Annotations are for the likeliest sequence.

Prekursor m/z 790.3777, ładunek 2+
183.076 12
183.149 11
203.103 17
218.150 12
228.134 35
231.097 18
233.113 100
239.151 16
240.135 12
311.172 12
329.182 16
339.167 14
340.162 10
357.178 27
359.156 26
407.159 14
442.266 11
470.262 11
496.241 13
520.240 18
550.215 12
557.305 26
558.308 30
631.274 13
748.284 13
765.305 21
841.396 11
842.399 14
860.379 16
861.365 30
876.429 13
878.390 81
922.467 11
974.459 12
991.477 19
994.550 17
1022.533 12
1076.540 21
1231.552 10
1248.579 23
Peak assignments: y(2) = 233.113 | b(2) = 231.097 | b(3) = 359.156 | b(6) = 765.305 | b(7) = 878.390 | b(8) = 991.477 | b(11) = 1248.579 | b(6)-NH3 = 748.284 | b(7)-H2O = 860.379 | b(7)-NH3 = 861.365 | b(11)-NH3 = 1231.552 | a(2) = 203.103 | internal NL = 228.134 | internal ENL-H2O = 339.167 | internal ENL = 357.178 | internal YEN = 407.159 | internal ENLI = 470.262 | internal YENL = 520.240 | internal EQYE = 550.215
First choice: TEQYENLIEAGVVD
Conf.: confident
Mods: none; Calculated mass: 1578.7413 Da; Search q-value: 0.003; Observed mass: 1578.741 Da

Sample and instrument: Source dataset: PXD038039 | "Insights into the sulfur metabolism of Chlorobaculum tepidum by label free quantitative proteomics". The analysed material came from Chlorobaculum tepidum TLS. The sample: material: extracellular sulfur globules; time: 20 hours post incubation. Enzymatic digestion was performed using trypsin. Note that fragmentation was by HCD.